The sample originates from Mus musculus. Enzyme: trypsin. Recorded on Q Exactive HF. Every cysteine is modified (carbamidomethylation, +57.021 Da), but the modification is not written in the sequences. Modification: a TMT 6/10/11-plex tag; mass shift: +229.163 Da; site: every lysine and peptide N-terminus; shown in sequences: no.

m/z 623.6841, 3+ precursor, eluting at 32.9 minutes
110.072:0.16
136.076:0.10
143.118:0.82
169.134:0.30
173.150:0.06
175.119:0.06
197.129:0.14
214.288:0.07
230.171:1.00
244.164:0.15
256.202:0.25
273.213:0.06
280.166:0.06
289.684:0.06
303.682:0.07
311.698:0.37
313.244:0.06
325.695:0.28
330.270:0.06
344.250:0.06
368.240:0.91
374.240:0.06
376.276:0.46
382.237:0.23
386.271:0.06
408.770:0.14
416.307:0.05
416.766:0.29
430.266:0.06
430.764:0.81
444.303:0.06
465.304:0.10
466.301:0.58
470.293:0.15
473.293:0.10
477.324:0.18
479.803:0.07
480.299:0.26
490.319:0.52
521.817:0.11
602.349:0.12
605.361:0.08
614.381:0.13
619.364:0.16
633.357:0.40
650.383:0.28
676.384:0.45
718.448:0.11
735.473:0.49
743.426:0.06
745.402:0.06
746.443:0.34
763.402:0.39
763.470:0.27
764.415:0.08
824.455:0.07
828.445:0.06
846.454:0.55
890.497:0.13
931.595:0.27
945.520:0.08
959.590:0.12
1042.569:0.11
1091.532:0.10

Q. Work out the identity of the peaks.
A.
- y1 +K, 376.276
- y2 +N, 490.319
- y3 +E, 619.364
- y4 +G, 676.384
- b1 +R, 386.271
- b2++ +T, 244.164
- b3 +Y, 650.383
- b3++, 325.695
- b4 +I, 763.470
- b4++, 382.237
- b5++ +P, 430.764
- b6 +V, 959.590
- b6++, 480.299
- y2-NH3, 473.293
- y5-H2O, 745.402
- y6-CH4SO, 846.454
- y7-CH4SO, 945.520
- y8-CH4SO, 1042.569
- b2-NH3, 470.293
- b3-NH3, 633.357
- b4-NH3, 746.443
- a4, 735.473
- a6, 931.595
- precursor-CH4SO+++, 602.349
- Imm-Y, 136.076
- cleaved tag, 230.171

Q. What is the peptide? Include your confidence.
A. RTYIPVM[Oxidation]SGENK
P(correct): 99%

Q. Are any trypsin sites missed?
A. Missed sites: 1, after R1.